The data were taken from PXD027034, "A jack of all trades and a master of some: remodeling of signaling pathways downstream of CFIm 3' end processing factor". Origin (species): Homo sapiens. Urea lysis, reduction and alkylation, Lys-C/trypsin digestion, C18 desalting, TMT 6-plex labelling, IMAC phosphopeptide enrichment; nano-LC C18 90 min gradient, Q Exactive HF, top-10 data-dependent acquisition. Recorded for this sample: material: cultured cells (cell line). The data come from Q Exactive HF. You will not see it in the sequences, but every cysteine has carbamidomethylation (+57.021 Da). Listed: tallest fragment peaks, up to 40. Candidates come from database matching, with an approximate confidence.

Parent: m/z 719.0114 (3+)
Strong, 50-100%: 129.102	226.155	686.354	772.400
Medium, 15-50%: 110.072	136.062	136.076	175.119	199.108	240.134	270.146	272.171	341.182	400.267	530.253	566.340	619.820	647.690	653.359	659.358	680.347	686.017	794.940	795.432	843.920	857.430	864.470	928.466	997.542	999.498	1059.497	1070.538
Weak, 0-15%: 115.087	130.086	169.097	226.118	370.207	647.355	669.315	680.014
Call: unknown
Measured neutral mass: 2154.012 Da